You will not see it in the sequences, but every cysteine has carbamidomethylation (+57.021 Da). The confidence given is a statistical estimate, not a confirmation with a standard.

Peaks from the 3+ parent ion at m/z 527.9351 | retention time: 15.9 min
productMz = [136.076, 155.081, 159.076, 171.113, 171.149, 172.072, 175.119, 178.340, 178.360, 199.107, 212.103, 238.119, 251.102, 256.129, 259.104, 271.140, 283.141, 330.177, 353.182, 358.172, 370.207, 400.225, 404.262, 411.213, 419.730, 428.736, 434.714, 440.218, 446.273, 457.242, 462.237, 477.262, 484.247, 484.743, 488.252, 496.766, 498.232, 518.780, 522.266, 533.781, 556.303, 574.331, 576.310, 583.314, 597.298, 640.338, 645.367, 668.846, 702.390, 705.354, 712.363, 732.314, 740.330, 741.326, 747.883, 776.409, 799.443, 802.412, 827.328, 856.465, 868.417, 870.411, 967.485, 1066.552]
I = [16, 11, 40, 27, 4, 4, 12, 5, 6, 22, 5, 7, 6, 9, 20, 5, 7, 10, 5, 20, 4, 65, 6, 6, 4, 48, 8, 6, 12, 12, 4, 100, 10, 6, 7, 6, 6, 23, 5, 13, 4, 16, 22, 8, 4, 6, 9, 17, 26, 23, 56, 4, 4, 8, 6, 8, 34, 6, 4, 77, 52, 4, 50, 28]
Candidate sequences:
1. SASGNVVVYEGDRTK (firm, 99%)
Chemical formula: C66H108N20O25 | Mass error: +2.5 ppm | Matched intensity: 40% | Bonds covered: 11 of 14 | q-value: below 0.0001 | Stretches of unproven order: G11-D12, R13-K15
Peak labels: 712.363 y_13(2+) | 868.417 y_7 | 967.485 y_8 | 159.076 b_2 | 1066.552 y_9 | 705.354 y_6 | 576.310 y_5 | 259.104 int SGN | 358.172 int SGNV | 668.846 y_12(2+) | 136.076 imm(Y) | 533.781 y_9(2+) | 484.247 y_8(2+) | 434.714 y_7(2+) | 583.314 y_10(2+) | 404.262 y_3 | 747.883 y_14(2+) | 640.338 y_11(2+) | 498.232 b_6-18 | 271.140 int GNV | 353.182 y_6(2+) | 597.298 b_7-18 | 370.207 int GNVV
Probably co-isolated: TPGPGAQSALR/2 at m/z 527.79, with 175.119 y_1 | 199.107 b_2 | 256.129 b_3 | 446.273 y_4 | 574.331 y_5 | 645.367 y_6 | 702.390 y_7 | 799.443 y_8 | 856.465 y_9

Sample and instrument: Sample organism: Arabidopsis thaliana. Label-free proteomics of Arabidopsis seedlings overexpressing AtYchF1 or AtRPS7 in their respective knockdown mutant backgrounds. Lines expressing interaction-deficient mutant forms are included to assess the functional significance of the YchF1–RPS7 interaction, with Columbia wild type as a control. Total protein from 11-day-old whole seedlings, chloroform-methanol precipitation, urea lysis, DTT/iodoacetamide, overnight tryptic digestion, C18 desalting; label-free LC-MS/MS on an Orbitrap Fusion Lumos. Digestion protease: trypsin. Which instrument and fragmentation? Orbitrap Fusion Lumos and HCD.